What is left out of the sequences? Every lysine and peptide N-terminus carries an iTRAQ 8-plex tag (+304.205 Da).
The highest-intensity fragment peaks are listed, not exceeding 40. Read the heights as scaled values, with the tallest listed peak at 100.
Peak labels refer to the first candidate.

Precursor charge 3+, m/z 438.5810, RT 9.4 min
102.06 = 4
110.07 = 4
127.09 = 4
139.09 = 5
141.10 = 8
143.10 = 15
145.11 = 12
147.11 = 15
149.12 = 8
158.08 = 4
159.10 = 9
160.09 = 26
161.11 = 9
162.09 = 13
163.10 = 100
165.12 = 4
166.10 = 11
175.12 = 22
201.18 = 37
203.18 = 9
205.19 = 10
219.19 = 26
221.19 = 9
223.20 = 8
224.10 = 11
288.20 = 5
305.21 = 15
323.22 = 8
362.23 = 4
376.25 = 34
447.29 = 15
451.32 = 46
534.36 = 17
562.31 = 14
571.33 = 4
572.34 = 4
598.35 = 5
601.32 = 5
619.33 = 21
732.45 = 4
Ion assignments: y1 +K = 451.32 | y2 +M[Oxidation] = 598.35 | b1 +A = 376.25 | b2 +A = 447.29 | b3 +D = 562.31 | b4 +G = 619.33 | b4-H2O = 601.32
Proposed sequence: AADGPM[Oxidation]K [almost certain]
Modified residues: oxidation on M6
Formula: C42[13C]14H96N14[15N]2O17S
Monoisotopic mass: 1312.7270 Da
Error: -4.5 ppm
Matched intensity: 24%
Bond coverage: 6 of 6
Neutral mass: 1312.721 Da
Residues the ladder does not order: none

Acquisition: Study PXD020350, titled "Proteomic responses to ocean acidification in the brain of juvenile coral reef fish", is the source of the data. Taxon: Acanthochromis polyacanthus. Conditions of this sample: material: whole brain; time: juvenile, 5 weeks old; extract: protein, tryptic peptides, SCX fractionated; mixed channels: control and elevated CO2 (short-term, long-term, inter-generational) for sensitive and tolerant parental phenotypes. Digestion enzyme: trypsin. Acquisition was done on Q Exactive HF.